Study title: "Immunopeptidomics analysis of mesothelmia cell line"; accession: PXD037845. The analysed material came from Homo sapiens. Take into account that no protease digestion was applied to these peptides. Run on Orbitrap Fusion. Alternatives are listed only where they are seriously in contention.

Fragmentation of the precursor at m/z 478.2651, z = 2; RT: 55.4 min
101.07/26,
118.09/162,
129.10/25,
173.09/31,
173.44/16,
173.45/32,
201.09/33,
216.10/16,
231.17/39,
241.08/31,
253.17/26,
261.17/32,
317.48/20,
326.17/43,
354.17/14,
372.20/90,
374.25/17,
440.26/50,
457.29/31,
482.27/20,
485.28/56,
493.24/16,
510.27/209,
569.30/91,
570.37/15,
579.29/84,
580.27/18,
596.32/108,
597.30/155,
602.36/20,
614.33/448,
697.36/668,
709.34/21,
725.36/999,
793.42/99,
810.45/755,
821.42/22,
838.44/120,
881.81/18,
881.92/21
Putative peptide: (pyro)-QEIRSQIV (0.99)
PTMs: cyclisation to pyroglutamate on the N-terminus | Theoretical neutral mass: 954.5134 Da | Explained intensity: 78% | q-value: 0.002 | Source protein: Death-associated protein kinase 1 (DAPK1, P53355) | Residues: 949-956
Identified fragments:
mz,ion
101.07,imm(Q)
118.09,y1
216.10,int(SQ)
231.17,y2
241.08,b2
326.17,a3
354.17,b3
372.20,int(RSQ)
482.27,a4
485.28,int(IRSQ)
493.24,b4-NH3
510.27,b4
569.30,a5
579.29,b5-H2O
580.27,b5-NH3
597.30,b5
602.36,y5
697.36,a6
725.36,b6
810.45,a7
821.42,b7-NH3
838.44,b7